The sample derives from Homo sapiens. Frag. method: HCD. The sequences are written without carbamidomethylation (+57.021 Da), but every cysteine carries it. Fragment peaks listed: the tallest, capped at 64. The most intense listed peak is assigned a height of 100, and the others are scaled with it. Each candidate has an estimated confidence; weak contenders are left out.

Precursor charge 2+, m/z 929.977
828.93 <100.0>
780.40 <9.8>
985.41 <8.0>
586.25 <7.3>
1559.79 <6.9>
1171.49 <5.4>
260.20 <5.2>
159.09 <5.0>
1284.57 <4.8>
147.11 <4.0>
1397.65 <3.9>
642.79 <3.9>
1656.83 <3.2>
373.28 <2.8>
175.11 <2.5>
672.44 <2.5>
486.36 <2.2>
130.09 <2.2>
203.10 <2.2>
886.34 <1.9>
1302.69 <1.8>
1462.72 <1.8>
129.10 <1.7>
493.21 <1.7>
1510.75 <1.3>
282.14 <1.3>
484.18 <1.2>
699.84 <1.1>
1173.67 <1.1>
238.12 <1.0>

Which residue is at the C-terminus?
The residue is lysine (K).

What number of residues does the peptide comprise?
The peptide has 15 residues.

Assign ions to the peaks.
[(828.93, "y13++"), (780.40, "y12++"), (1559.79, "y12"), (260.20, "y2"), (159.09, "imm. W"), (147.11, "y1"), (1656.83, "y13"), (373.28, "y3"), (175.11, "a2"), (672.44, "y5"), (486.36, "y4"), (130.09, "y1-NH3"), (203.10, "b2"), (129.10, "y1-H2O"), (282.14, "b3-H2O"), (484.18, "int(PPCE)"), (1173.67, "y9")]

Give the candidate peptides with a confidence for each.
{"TTPPCEECIVWLLLK": "near certain"}

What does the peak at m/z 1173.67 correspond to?
The signal at m/z 1173.67 is annotated y9: the last 9 residues (ECIVWLLLK), charge 1+.

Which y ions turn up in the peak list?
y1, y2, y3, y4, y5, y9, y12 and y13.

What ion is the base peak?
Ion: y13++. m/z: 828.93. Corresponds to the last 13 residues (PPCEECIVWLLLK), charge 2+.